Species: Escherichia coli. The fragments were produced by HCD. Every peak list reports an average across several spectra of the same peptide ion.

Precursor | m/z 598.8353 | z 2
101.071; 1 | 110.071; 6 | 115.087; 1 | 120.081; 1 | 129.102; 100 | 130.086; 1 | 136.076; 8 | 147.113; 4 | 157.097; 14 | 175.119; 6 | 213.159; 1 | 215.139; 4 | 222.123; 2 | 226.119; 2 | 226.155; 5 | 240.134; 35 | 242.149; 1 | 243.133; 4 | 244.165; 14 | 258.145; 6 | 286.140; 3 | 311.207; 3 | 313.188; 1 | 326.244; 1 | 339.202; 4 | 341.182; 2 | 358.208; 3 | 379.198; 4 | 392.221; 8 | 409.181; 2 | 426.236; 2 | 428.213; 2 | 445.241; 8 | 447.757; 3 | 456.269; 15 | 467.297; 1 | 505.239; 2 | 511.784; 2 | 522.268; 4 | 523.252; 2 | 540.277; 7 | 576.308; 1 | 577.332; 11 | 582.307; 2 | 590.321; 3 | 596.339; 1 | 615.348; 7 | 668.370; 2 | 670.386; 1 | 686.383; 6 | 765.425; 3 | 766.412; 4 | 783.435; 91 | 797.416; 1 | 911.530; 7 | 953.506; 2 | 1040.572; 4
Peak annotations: y1 +K (147.11); y2 +P (244.17); y3 +N (358.21); y4 +S (445.24); y6 +GI (615.35); y7 +A (686.38); y8 +P (783.44); y8^2 (392.22); y9 +K (911.53); y9^2 (456.27); y10 +E (1040.57); b1 +(carb)-I (157.10); b2 +E (286.14); b9 (953.51); y1-NH3 (130.09); y2-H2O (226.16); y3-NH3 (341.18); y4-NH3 (428.21); y7-H2O (668.37); y8-H2O (765.43); y8-NH3 (766.41); y9-NH3^2 (447.76); y10-H2O^2 (511.78); a1 (129.10); a2 (258.15); precursor-NH3^2 (590.32); internal PAG (226.12); internal AGI (242.15); internal PAGI (339.20); internal EKPA (426.24); internal PAGISN (540.28)
Match: (carb)-IEKPAGISNPK
Probability correct: 99%
PTMs: carbamylation on the N-terminus | Elemental formula: C52H89N15O17 | Theoretical neutral mass: 1195.6561 Da | Explained intensity: 76% | Bonds covered: 9 of 10 | Protein match: Serine/threonine kinase YeaG (yeaG, P0ACY3) | Protein's organism: Escherichia coli